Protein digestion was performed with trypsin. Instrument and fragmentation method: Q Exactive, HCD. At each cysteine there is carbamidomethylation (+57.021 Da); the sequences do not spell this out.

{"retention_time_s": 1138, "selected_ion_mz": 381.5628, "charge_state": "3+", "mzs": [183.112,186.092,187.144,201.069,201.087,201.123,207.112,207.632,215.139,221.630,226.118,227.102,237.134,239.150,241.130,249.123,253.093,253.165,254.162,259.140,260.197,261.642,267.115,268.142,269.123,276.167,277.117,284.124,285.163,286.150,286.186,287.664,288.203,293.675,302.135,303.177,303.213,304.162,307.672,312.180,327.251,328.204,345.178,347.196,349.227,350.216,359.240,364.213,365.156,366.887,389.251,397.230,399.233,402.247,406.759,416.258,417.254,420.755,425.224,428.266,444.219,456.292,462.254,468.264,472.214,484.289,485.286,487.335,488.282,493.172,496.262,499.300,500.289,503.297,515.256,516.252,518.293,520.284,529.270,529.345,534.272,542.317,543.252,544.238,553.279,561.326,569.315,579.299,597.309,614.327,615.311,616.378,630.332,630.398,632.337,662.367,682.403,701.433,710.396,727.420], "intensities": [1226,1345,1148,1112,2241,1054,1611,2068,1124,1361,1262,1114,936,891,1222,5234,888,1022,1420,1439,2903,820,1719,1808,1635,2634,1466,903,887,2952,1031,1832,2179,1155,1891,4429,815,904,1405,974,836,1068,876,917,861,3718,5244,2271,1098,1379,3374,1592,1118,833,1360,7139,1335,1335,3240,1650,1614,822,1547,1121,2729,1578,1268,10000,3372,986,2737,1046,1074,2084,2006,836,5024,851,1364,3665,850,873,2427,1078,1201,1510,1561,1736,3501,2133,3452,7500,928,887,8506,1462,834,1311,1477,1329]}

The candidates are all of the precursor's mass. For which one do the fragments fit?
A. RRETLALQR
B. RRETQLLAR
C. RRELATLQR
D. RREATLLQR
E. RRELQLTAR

(D)

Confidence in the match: 99%
Fragment assignments: 416.258 -> y3, 303.177 -> y2, 529.345 -> y4, 597.309 -> b5-NH3, 425.224 -> b3-NH3, 286.150 -> y2-NH3, 496.262 -> b4-NH3, 364.213 -> b6^2, 302.135 -> EAT internal, 710.396 -> b6-NH3, 307.672 -> b5^2, 221.630 -> b3^2, 420.755 -> b7^2, 727.420 -> b6, 701.433 -> y6, 399.233 -> y3-NH3, 284.124 -> EAT-H2O internal, 630.398 -> y5